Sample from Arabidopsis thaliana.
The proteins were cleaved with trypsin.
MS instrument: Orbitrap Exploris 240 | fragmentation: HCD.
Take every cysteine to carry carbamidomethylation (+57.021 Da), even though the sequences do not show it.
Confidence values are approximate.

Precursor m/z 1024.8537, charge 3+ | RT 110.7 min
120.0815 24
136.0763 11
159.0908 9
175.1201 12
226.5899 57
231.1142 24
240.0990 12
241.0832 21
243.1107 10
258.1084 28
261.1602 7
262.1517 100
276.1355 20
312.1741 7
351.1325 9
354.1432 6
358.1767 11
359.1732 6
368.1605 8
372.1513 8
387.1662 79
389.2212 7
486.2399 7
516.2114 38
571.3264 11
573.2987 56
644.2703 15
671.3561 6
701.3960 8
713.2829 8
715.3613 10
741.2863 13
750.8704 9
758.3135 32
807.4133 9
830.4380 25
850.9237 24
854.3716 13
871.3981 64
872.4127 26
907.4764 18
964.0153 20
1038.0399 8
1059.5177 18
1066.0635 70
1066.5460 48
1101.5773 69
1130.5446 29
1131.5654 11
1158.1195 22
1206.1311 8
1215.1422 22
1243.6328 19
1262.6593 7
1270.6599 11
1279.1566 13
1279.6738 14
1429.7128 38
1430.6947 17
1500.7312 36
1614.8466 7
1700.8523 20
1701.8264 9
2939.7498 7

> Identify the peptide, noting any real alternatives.
(-17.03)-QFQEQNLAGFLLSLAGELANDEKPVDSR
Estimated probability: 99%

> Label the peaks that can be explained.
175.1201 → y1
262.1517 → y2
573.2987 → y5
701.3960 → y6
830.4380 → y7
1059.5177 → y9
1130.5446 → y10
1243.6328 → y11
1429.7128 → y13
715.3613 → y13²⁺
1500.7312 → y14
750.8704 → y14²⁺
807.4133 → y15²⁺
850.9237 → y16²⁺
907.4764 → y17²⁺
964.0153 → y18²⁺
1066.0635 → y20²⁺
1101.5773 → y21²⁺
1158.1195 → y22²⁺
1215.1422 → y23²⁺
1279.1566 → y24²⁺
387.1662 → b3
516.2114 → b4
644.2703 → b5
758.3135 → b6
871.3981 → b7
1700.8523 → b16
1206.1311 → y23-H2O²⁺
1270.6599 → y24-NH3²⁺
741.2863 → b6-NH3
854.3716 → b7-NH3
231.1142 → a2
359.1732 → a3
240.0990 → int. QE-H2O
243.1107 → int. QN
258.1084 → int. QE
261.1602 → int. FL
276.1355 → int. FQ
354.1432 → int. EQN-H2O
372.1513 → int. EQN
389.2212 → int. LAGF
120.0815 → immonium F

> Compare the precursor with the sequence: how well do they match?
Against the calculated m/z of 1024.8473, the error is +6.3 ppm.